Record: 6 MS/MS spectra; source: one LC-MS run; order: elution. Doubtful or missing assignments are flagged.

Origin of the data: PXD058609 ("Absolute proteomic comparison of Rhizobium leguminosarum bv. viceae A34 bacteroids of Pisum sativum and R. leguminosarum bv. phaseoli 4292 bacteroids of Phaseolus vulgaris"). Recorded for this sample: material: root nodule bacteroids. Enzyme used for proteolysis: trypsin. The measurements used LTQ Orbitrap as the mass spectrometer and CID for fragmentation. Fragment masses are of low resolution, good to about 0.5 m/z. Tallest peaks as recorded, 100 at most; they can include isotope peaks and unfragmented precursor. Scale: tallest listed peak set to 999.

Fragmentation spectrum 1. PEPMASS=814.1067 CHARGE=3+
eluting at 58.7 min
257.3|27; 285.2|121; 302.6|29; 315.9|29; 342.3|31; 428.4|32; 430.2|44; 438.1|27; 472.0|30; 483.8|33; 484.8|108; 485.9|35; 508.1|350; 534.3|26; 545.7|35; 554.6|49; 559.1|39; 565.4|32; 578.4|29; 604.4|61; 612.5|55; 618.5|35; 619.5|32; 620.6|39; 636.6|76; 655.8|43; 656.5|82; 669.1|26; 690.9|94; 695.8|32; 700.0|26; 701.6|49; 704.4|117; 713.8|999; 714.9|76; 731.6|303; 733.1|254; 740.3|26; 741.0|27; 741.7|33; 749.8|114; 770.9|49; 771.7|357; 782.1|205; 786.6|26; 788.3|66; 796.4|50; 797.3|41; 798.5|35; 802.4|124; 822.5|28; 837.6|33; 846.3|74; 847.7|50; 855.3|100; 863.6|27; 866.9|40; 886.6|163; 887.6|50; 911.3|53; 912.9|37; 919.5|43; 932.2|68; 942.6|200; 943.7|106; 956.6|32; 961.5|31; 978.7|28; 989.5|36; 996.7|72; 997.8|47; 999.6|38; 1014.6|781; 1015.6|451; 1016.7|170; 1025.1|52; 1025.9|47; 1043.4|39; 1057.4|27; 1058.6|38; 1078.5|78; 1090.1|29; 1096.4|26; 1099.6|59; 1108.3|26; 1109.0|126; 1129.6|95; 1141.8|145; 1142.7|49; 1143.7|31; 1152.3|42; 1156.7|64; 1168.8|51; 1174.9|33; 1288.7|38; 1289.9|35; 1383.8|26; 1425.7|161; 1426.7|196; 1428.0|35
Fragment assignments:
618.5 → y5+
731.6 → y6+
1014.6 → y9+
508.1 → y9++
1129.6 → y10+
565.4 → y10++
749.8 → y14++
285.2 → b2+
604.4 → b4+
942.6 → b7+
1168.8 → b9+
1425.7 → b12+
713.8 → b12++
855.3 → b15++
733.1 → b19+++
704.4 → b12-H2O++
257.3 → a2+
943.7 → b7+ M+1
1015.6 → y9+ M+1
First choice: HFYRPIKPEAADPADIARFPK with an M+1 precursor
P(correct): 99%
Theoretical neutral mass: 2438.2859 Da; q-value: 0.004; Source protein: Sulfate ABC transporter substrate-binding protein (GUK36_31830, A0A444IET1); Protein's organism: Rhizobium leguminosarum; Order taken from the database: H1-F2, Y3-R4, P5-K7, P8-E9, P13-D15, A17-F19, P20-K21

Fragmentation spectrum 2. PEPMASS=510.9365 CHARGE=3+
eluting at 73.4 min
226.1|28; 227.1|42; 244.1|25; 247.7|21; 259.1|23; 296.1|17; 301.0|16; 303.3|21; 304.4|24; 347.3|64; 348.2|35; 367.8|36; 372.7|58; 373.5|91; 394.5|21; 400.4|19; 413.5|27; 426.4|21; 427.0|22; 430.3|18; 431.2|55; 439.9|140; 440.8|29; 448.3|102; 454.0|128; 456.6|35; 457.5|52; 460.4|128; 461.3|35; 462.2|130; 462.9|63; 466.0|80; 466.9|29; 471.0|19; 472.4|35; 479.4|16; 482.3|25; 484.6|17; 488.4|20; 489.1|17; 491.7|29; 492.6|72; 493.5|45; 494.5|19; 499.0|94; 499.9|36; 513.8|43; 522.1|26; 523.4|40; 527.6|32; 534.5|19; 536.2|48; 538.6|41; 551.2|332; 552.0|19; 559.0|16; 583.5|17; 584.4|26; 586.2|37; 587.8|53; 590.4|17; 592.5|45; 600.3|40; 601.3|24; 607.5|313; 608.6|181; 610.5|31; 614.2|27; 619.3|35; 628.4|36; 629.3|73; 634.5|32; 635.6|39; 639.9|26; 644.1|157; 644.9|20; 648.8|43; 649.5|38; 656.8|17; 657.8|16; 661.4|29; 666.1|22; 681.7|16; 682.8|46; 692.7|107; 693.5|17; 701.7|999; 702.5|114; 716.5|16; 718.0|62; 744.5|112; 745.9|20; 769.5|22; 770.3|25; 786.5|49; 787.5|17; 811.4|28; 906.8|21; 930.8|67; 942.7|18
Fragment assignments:
347.3 → y3+
460.4 → y4+
607.5 → y5+
744.5 → y6+
551.2 → y9++
644.1 → y11++
701.7 → y12++
600.3 → b6+
786.5 → b7+
462.2 → b8++ or y12-H2O+++
461.3 → y4+ M+1
787.5 → b7+ M+1
First choice: KDADGLWHFLATR with an M+1 precursor
P(correct): 99%
Theoretical neutral mass: 1528.7787 Da; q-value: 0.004; Source protein: Peptidase M14 (GFL91_07155, A0A4R0BXG6); Protein's organism: Rhizobium leguminosarum; Order taken from the database: A3-D4, G5-L6, A11-R13

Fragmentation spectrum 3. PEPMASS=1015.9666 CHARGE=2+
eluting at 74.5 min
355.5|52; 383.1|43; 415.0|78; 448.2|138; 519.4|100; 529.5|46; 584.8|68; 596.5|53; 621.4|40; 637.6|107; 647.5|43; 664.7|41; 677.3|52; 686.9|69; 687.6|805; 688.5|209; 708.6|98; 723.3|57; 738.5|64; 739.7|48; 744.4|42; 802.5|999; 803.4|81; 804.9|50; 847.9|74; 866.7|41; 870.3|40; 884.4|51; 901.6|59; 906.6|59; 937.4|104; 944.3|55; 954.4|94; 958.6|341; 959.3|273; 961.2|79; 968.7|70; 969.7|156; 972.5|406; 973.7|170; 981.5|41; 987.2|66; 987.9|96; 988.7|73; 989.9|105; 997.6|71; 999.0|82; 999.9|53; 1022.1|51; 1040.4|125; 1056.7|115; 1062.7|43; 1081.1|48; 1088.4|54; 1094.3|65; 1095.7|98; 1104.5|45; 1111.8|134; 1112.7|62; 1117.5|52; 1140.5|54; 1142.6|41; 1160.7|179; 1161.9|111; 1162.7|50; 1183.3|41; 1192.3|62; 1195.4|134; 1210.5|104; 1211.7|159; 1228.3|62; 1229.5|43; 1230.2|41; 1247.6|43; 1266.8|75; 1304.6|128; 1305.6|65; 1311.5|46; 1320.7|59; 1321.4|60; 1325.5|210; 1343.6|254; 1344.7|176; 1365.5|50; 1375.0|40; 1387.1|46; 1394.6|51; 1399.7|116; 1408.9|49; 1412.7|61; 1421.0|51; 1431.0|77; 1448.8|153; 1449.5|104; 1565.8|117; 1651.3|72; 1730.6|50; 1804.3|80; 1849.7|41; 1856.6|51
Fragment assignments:
448.2 → y3+
519.4 → y4+
687.6 → y6+
802.5 → y7+
901.6 → y8+
972.5 → y9+
1160.7 → y11+
1247.6 → y12+
1304.6 → y13+
1448.8 → y15+
870.3 → b9+
1343.6 → b14+
884.4 → y8-NH3+
954.4 → y9-H2O+
1142.6 → y11-H2O+
621.4 → b6-H2O+
708.6 → b7-H2O+
1040.4 → b11-H2O+
1210.5 → b13-H2O+
1325.5 → b14-H2O+
1412.7 → a15+
688.5 → y6+ M+1
803.4 → y7+ M+1
973.7 → y9+ M+1
1305.6 → y13+ M+1
1344.7 → b14+ M+1
First choice: FGETFGSGSGMAVDPAAWSR with an M+1 precursor
P(correct): 99%
Theoretical neutral mass: 2028.9000 Da; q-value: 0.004; Order taken from the database: F1-F5, G6-S7, G10-M11, P15-A16, W18-R20

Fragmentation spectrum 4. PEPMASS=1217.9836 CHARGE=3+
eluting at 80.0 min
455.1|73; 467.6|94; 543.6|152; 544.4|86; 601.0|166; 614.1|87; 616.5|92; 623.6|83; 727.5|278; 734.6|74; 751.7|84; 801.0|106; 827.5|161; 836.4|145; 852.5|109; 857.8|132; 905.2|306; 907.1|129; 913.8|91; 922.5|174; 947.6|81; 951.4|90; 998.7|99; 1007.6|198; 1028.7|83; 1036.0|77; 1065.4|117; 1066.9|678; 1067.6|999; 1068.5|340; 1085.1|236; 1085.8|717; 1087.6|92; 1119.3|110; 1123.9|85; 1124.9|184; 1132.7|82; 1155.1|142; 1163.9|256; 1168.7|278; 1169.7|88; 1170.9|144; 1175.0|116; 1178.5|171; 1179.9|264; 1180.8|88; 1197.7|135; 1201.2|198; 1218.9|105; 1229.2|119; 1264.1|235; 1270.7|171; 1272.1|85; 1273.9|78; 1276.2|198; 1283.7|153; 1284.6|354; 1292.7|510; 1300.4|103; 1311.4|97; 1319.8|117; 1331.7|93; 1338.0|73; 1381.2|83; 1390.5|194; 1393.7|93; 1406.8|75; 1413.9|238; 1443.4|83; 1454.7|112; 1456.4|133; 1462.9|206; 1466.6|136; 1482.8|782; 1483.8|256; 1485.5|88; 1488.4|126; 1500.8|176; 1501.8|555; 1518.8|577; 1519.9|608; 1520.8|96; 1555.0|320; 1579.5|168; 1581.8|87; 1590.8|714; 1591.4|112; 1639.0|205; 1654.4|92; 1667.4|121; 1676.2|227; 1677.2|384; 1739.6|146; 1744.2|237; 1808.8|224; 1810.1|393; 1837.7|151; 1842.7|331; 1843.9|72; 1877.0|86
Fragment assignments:
727.5 → y7+
1067.6 → y10+
1168.7 → y11+
1482.8 → y13+
1581.8 → y14+
1639.0 → y15+
905.2 → y17++
1066.9 → y20++
1123.9 → y21++
1264.1 → y24++
1390.5 → y26++
1676.2 → y31++
1518.8 → b14+
1036.0 → b20++
1085.1 → b21++
1292.7 → b24++
1462.9 → b27++
1555.0 → b29++
1590.8 → b30++
1500.8 → b14-H2O+
1501.8 → b14-NH3+
1283.7 → b24-H2O++
1068.5 → y10+ M+1
1169.7 → y11+ M+1
1483.8 → y13+ M+1
First choice: TAQPIITFHDGHSIPQVGLGVWQTPQDIAAPTVR with an M+1 precursor
P(correct): 70%
Other contenders: TAQ[Deamidated]PIITFHDGHSIPQVGLGVWQTPQDIAAPTVR (prob. 30%)

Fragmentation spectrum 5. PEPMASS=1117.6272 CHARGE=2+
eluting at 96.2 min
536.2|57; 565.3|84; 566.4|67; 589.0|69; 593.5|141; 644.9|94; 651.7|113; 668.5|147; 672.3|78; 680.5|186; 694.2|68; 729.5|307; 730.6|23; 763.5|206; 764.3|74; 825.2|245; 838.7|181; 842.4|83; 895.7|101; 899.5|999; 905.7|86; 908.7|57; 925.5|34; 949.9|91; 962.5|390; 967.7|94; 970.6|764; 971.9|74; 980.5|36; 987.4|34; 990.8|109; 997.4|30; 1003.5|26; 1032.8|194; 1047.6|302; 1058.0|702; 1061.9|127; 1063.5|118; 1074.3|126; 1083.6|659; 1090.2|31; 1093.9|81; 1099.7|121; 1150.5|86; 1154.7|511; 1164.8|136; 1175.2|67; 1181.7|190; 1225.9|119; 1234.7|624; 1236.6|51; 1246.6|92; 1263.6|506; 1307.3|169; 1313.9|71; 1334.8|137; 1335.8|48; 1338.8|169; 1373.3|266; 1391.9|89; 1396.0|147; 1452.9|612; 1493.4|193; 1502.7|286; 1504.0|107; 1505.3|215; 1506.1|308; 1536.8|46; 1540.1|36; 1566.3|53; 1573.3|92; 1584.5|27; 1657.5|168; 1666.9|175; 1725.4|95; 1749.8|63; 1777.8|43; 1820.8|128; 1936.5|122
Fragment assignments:
672.3 → y5+
729.5 → y6+
842.4 → y7+
899.5 → y8+
970.6 → y9+
1083.6 → y10+
1154.7 → y11+
1338.8 → y13+
1396.0 → y14+
1452.9 → y15+
668.5 → b8+
838.7 → b10+
895.7 → b11+
1334.8 → b16+
1391.9 → b17+
763.5 → b9-H2O+
730.6 → y6+ M+1
764.3 → b9-H2O+ M+1
1335.8 → b16+ M+1
First choice: GIAGNALAIGGLAAIAGLGYQAYK with an M+1 precursor
P(correct): 99%
Theoretical neutral mass: 2232.2267 Da; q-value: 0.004; Source protein: Tellurite resistance TerB family protein (E0H31_26000, A0A8G2IU69); Protein's organism: Rhizobium leguminosarum; Order taken from the database: G1-A8, L12-A13, Y20-K24

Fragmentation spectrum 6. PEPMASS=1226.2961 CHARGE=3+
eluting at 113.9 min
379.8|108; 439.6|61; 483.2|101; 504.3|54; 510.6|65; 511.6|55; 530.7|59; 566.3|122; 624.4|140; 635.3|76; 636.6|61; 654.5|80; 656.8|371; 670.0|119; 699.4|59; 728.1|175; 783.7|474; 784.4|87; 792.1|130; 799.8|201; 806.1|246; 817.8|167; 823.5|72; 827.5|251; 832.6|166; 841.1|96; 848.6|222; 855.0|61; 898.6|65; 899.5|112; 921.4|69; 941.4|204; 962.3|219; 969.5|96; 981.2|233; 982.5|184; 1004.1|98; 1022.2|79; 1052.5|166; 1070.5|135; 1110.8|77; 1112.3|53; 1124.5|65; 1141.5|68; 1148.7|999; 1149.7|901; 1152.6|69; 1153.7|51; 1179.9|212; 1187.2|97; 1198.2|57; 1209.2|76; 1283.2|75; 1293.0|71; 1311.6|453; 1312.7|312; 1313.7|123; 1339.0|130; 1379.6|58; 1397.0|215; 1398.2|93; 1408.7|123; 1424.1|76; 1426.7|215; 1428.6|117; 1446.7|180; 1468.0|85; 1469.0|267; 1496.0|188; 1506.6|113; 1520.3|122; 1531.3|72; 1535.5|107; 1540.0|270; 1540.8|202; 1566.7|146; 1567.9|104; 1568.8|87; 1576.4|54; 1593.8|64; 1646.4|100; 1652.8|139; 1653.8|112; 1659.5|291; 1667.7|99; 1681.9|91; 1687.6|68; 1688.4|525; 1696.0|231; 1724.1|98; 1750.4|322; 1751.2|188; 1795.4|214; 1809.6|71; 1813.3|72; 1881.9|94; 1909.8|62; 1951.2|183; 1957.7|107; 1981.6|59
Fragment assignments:
636.6 → y5+
783.7 → y6+
1148.7 → y9+
1311.6 → y10+
656.8 → y10++
1426.7 → y11+
1540.0 → y12+
1652.8 → y13+
941.4 → y15++
817.8 → y20+++
1283.2 → y21++
1688.4 → y29++
982.5 → b9+
1110.8 → b10+
670.0 → b12++
1468.0 → b13+
1696.0 → b15+
848.6 → b15++
1446.7 → b25++
1520.3 → b26++
1593.8 → b27++
1750.4 → b30++
1408.7 → y11-H2O+
1149.7 → y9+ M+1
1312.7 → y10+ M+1
1540.8 → y12+ M+1
1653.8 → y13+ M+1
First choice: WIAAIAAERQDIEVEVLDLLDYPMHFFGEQR with an M+2 precursor
P(correct): 65%
Other contenders: WIAAIAAERQDIEVEVLDLLDYPMHFFGEQ[Deamidated]R with an M+1 precursor (prob. 35%)